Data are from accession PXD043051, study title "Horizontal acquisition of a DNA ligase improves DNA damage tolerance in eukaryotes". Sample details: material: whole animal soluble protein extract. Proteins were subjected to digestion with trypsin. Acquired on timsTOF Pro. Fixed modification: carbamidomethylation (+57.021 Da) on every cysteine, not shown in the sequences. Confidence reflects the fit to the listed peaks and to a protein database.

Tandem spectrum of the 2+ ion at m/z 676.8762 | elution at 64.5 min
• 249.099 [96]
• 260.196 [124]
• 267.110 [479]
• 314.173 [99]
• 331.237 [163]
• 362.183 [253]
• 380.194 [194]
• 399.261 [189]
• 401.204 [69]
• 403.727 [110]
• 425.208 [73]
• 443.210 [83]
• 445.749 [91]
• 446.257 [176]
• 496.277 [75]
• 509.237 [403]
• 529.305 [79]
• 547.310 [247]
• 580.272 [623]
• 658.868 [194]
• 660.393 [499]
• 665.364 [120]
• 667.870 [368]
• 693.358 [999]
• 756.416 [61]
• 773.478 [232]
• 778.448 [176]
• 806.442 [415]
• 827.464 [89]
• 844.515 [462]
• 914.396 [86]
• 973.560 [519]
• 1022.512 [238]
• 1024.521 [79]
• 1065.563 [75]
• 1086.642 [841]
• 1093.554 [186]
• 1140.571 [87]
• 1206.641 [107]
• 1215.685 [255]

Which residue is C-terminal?
It is lysine (K).

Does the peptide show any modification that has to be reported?
No, none to report.

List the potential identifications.
1. HELEAIITDALK - high

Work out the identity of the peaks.
| m/z | ion |
|---|---|
| 249.099 | b(2)-H2O |
| 260.196 | y(2) |
| 267.110 | b(2) |
| 314.173 | internal LEA |
| 331.237 | y(3) |
| 362.183 | b(3)-H2O |
| 380.194 | b(3) |
| 399.261 | internal AIIT |
| 401.204 | internal ITDA |
| 403.727 | b(7)^2 |
| 446.257 | y(4) |
| 509.237 | b(4) |
| 529.305 | y(5)-H2O |
| 547.310 | y(5) |
| 580.272 | b(5) |
| 660.393 | y(6) |
| 665.364 | a(6) |
| 667.870 | parent-H2O^2 |
| 693.358 | b(6) |
| 773.478 | y(7) |
| 778.448 | a(7) |
| 806.442 | b(7) |
| 844.515 | y(8) |
| 973.560 | y(9) |
| 1022.512 | b(9) |
| 1065.563 | a(10) |
| 1086.642 | y(10) |
| 1093.554 | b(10) |
| 1206.641 | b(11) |
| 1215.685 | y(11) |

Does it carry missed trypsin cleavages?
No.

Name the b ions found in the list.
b2, b3, b4, b5, b6, b7, b9, b10 and b11.